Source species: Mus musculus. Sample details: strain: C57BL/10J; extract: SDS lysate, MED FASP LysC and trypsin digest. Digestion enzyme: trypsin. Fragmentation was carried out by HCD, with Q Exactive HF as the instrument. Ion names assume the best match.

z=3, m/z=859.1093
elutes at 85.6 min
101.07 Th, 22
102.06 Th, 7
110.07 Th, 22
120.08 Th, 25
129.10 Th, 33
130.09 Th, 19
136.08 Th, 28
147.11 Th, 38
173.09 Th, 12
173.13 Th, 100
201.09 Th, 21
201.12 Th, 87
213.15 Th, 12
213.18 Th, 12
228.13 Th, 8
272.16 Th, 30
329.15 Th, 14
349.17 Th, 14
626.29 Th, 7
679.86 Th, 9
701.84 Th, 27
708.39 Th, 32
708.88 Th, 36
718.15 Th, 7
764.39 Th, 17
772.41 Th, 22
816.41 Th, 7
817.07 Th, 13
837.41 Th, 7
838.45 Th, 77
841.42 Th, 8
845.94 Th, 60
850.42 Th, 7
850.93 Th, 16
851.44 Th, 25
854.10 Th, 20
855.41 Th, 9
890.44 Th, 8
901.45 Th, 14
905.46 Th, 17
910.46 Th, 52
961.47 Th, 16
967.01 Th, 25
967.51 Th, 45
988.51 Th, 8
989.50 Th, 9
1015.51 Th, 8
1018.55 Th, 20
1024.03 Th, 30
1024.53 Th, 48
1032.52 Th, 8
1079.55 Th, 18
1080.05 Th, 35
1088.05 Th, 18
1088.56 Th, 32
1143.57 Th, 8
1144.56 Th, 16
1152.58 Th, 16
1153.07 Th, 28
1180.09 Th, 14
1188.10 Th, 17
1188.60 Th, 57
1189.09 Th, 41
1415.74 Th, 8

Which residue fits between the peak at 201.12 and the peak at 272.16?
The residue matching the gap of 71.04 is alanine (A), residue mass 71.04.

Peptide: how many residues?
23 residues in total.

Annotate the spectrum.
147.11 -> y1, 349.17 -> y3, 679.86 -> y12 2+, 1415.74 -> y13, 708.39 -> y13 2+, 772.41 -> y14 2+, 845.94 -> y15 2+, 910.46 -> y16 2+, 967.01 -> y17 2+, 1024.03 -> y18 2+, 1088.05 -> y19 2+, 1152.58 -> y20 2+, 1188.10 -> y21 2+, 201.12 -> b2, 272.16 -> b3, 1032.52 -> b9, 129.10 -> y1-H2O, 130.09 -> y1-NH3, 901.45 -> y16-H2O 2+, 1015.51 -> y18-NH3 2+, 1079.55 -> y19-NH3 2+, 1143.57 -> y20-H2O 2+, 173.13 -> a2, 173.09 -> int. AE-CO, 201.09 -> int. AE, 228.13 -> int. NL, 329.15 -> int. AEQ, 101.07 -> imm(Q), 102.06 -> imm(E), 120.08 -> imm(F), 708.88 -> y13 2+ 13C, 967.51 -> y17 2+ 13C, 1024.53 -> y18 2+ 13C, 1080.05 -> y19-NH3 2+ 13C, 1088.56 -> y19 2+ 13C, 1153.07 -> y20 2+ 13C

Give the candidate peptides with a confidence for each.
SLAEQNLEFQGPLEISRSNLSDK
How sure: 99%